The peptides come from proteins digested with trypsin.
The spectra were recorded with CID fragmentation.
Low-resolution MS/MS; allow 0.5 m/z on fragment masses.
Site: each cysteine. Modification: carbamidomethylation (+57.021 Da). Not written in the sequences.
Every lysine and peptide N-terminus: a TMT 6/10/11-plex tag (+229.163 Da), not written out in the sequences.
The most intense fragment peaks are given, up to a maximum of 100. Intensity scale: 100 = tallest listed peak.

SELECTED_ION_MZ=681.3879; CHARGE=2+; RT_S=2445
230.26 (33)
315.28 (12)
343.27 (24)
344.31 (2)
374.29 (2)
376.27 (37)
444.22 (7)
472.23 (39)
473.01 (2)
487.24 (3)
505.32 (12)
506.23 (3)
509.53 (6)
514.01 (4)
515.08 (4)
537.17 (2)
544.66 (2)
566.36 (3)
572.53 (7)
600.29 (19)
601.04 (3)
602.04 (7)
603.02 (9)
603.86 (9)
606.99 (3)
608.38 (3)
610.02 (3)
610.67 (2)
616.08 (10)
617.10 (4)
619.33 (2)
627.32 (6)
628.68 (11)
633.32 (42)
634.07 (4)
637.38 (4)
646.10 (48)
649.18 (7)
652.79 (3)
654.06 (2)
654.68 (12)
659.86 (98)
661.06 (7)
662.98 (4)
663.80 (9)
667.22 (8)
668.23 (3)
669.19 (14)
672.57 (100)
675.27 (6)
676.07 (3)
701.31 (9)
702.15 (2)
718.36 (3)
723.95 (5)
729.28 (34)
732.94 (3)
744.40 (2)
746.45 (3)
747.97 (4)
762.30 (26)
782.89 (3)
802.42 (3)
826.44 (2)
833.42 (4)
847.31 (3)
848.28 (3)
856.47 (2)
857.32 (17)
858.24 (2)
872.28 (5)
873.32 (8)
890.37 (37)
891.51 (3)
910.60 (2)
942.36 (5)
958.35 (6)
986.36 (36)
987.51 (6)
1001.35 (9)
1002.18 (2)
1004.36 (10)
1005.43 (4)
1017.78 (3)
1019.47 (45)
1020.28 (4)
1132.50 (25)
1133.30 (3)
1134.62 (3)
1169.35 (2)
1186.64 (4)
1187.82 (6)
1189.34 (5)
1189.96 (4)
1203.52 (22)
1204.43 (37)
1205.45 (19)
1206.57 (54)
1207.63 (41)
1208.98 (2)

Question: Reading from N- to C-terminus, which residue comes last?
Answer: Lysine, K.

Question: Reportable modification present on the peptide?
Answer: No modifications to list.

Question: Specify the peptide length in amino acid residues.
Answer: The peptide is 7 residues long.

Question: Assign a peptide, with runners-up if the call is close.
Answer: LEQEQEK
Confidence: 0.99

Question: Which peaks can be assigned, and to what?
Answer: 315.28 a1+ | 343.27 b1+ | 376.27 y1+ | 444.22 a2+ | 472.23 b2+ | 487.24 y2-H2O+ | 505.32 y2+ | 506.23 y2+ 13C | 600.29 b3+ | 633.32 y3+ | 672.57 parent-H2O++ | 701.31 a4+ | 729.28 b4+ | 744.40 y4-H2O+ | 762.30 y4+ | 857.32 b5+ | 858.24 b5+ 13C | 890.37 y5+ | 891.51 y5+ 13C | 986.36 b6+ | 987.51 b6+ 13C | 1001.35 y6-H2O+ | 1002.18 y6-H2O+ 13C | 1019.47 y6+ | 1020.28 y6+ 13C